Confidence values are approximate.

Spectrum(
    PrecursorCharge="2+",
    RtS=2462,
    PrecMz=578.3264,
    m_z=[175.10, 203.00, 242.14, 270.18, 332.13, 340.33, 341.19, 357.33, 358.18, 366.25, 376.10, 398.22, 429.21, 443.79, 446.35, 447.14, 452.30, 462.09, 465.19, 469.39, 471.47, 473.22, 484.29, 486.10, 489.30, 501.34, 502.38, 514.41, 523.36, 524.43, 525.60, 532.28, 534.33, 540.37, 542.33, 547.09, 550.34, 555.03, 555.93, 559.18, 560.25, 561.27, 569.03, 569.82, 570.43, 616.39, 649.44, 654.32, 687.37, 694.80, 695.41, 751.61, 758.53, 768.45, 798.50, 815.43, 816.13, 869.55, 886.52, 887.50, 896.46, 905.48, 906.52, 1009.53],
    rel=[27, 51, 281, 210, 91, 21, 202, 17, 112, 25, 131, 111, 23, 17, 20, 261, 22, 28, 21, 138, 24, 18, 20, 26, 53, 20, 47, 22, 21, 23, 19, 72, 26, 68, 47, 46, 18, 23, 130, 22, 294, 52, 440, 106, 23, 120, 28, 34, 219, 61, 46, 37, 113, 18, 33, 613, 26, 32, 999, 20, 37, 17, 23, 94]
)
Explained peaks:
- 242.14: a2 or y2-H2O
- 270.18: b2
- 341.19: b3
- 398.22: b4
- 469.39: b5
- 484.29: y4-H2O
- 502.38: y4
- 540.37: b6
- 569.03: prec-H2O++
- 616.39: y5
- 654.32: b7
- 687.37: y6
- 758.53: y7
- 768.45: b8
- 798.50: y8-NH3
- 815.43: y8
- 886.52: y9
- 887.50: y9 isotope
- 896.46: b9
- 1009.53: b10
First choice: [+57.0215]-VIAGAANNQLK
Estimated confidence: 0.70
Also possible: something else, probability 0.30
Precursor neutral mass: 1154.638 Da

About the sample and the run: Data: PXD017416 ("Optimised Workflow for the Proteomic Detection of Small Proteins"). The sample was sourced from Bacillus subtilis subsp. subtilis str. 168. Conditions of this sample: strain: 168 trp+; material: cells; extract: trypsin digest; method: LTQ Orbitrap Elite, CID. Digestion protease: trypsin. MS2 fragmentation method: CID. MS2 resolution: low (0.5 m/z tolerance).